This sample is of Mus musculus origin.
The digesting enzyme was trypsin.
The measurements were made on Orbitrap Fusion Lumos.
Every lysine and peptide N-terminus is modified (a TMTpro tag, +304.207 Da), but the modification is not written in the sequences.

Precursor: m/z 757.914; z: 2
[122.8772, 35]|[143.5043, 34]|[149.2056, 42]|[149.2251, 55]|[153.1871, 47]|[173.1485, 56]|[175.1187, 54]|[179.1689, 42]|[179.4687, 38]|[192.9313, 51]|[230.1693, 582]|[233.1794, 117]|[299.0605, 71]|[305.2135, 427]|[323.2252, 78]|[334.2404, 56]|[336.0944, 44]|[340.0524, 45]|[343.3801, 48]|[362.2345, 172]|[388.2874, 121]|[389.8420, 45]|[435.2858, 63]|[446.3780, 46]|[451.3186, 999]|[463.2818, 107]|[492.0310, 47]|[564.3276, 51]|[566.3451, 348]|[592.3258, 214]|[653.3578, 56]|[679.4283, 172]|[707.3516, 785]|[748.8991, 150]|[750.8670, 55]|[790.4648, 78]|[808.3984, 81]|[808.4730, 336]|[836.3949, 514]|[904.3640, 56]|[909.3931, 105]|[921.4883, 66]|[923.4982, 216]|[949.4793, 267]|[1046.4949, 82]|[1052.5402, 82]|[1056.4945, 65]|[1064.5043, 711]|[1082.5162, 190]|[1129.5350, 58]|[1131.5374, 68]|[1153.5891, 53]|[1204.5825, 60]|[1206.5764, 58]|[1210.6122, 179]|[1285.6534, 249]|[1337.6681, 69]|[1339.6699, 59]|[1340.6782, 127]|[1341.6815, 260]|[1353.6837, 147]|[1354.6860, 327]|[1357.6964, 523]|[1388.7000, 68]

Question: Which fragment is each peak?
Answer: 451.3186 (y1+ +K), 566.3451 (y2+ +D), 679.4283 (y3+ +L), 808.4730 (y4+ +E), 923.4982 (y5+ +D), 1052.5402 (y6+ +E), 1153.5891 (y7+ +T), 362.2345 (b1+ +G), 463.2818 (b2+ +T), 592.3258 (b3+ +E), 707.3516 (b4+ +D), 836.3949 (b5+ +E), 949.4793 (b6+ +L), 1064.5043 (b7+ +D), 790.4648 (y4-H2O+), 1046.4949 (b7-H2O+), 334.2404 (a1+), 435.2858 (a2+), 564.3276 (a3+), 808.3984 (a5+), 921.4883 (a6+), 748.8991 (prec-H2O++), 305.2135 (tag ion)

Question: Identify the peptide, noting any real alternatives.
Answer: GTEDELDK (almost certain)

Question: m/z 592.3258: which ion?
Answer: The ion b3+ accounts for m/z 592.3258: the first 3 residues (GTE), charge 1+.

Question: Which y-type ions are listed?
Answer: y1, y2, y3, y4, y5, y6 and y7.